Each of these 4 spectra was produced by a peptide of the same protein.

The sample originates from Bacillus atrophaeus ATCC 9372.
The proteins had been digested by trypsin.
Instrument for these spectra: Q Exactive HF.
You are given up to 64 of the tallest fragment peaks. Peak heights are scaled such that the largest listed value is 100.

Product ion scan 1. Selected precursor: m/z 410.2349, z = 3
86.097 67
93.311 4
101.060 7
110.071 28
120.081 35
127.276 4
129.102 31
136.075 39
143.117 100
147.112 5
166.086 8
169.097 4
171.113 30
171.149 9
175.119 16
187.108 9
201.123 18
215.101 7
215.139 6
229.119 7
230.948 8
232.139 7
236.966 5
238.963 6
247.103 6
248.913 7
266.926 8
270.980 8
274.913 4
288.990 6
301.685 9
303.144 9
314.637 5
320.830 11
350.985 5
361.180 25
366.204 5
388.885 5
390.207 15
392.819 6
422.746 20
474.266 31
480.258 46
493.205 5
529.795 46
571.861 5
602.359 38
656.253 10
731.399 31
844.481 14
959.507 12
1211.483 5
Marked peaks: 86.097 = imm L/I, 143.117 = a2, 171.113 = b2, 175.119 = y1, 187.108 = internal VD-28, 201.123 = internal DL-28, 215.101 = internal VD, 229.119 = internal DL, 301.685 = y5(2+), 361.180 = y3, 366.204 = y6(2+), 422.746 = y7(2+), 474.266 = y4, 480.258 = y8(2+), 529.795 = y9(2+), 602.359 = y5, 731.399 = y6, 844.481 = y7, 959.507 = y8
Candidate peptides: {"AVVDLEKLGER": "almost certain, 99%"}

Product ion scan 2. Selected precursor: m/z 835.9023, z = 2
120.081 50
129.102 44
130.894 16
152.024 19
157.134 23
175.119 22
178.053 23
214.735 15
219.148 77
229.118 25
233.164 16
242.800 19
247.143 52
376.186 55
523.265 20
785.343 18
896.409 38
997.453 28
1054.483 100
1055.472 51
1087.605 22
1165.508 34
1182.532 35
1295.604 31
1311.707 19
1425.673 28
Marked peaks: 120.081 = imm F, 175.119 = y1, 219.148 = a2, 229.118 = internal VE, 247.143 = b2, 376.186 = b3, 896.409 = y8, 997.453 = y9, 1054.483 = y10, 1165.508 = y11-17, 1182.532 = y11, 1295.604 = y12
Candidate peptides: {"FVELQGTGEEATFSR": "almost certain, 99%"}

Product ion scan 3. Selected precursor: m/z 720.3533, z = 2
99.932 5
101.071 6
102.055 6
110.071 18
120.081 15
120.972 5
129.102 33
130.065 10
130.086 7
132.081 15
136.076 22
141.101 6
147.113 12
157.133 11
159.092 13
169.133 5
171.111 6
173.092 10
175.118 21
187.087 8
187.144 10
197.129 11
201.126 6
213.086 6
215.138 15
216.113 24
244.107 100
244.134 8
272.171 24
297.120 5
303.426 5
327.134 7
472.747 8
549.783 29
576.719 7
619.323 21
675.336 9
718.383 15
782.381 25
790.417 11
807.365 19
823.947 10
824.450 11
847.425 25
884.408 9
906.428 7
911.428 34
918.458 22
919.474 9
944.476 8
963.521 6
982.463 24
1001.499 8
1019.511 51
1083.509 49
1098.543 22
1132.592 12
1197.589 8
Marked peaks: 102.055 = imm E, 136.076 = imm Y, 159.092 = imm W, 175.118 = y1, 216.113 = a2, 244.107 = b2, 272.171 = y2, 619.323 = y5, 718.383 = y6-64, 782.381 = y6, 847.425 = y7-64, 911.428 = y7, 982.463 = y8, 1019.511 = y9-64, 1083.509 = y9, 1132.592 = y10-64
Candidate peptides: {"GWITAEYSM(ox)LPR": "almost certain, 99%"}

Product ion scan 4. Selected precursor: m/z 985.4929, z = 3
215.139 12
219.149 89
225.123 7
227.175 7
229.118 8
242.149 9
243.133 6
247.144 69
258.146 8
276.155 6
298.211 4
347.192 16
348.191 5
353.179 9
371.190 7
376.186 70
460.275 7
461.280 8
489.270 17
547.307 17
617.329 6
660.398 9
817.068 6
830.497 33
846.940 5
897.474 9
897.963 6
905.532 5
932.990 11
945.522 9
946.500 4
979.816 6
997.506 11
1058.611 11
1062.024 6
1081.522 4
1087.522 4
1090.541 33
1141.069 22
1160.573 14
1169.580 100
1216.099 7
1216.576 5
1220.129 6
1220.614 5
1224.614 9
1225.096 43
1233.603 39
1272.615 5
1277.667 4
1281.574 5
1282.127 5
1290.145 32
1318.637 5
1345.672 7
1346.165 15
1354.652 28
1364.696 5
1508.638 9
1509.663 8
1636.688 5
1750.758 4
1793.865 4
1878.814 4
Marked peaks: 215.139 = internal EL-28, 219.149 = a2, 225.123 = internal EL-18, 227.175 = internal LL, 229.118 = internal VE, 242.149 = internal LQ, 243.133 = internal EL, 247.144 = b2, 258.146 = y2-18, 276.155 = y2, 347.192 = y3, 348.191 = a3, 353.179 = internal ELQ-18, 371.190 = internal ELQ, 376.186 = b3, 460.275 = y4, 489.270 = b4, 547.307 = y5, 617.329 = b5, 660.398 = y6, 830.497 = y8, 846.940 = y15(2+), 897.474 = y16(2+), 932.990 = y17(2+), 945.522 = y9, 979.816 = p-17(3+), 997.506 = y18(2+), 1058.611 = y10, 1062.024 = y19(2+), 1081.522 = y20-18(2+), 1090.541 = y20(2+), 1141.069 = y21(2+), 1160.573 = y22-18(2+), 1169.580 = y22(2+), 1225.096 = y23-17(2+), 1233.603 = y23(2+), 1290.145 = y24(2+), 1345.672 = y25-18(2+), 1346.165 = y25-17(2+), 1354.652 = y25(2+)
Candidate peptides: {"FVELQGTGEEATFSREDLDGLLSLAEK": "almost certain, 99%"}

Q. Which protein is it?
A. Ribonuclease PH (rph, A0ABM5LZJ4).

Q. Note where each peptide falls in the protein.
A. GWITAEYSMLPR (57-68), AVVDLEKLGER (100-110), FVELQGTGEEATFSR (198-212), FVELQGTGEEATFSREDLDGLLSLAEK (198-224).

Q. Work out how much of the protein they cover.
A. 20% of the sequence (50 out of 245 residues).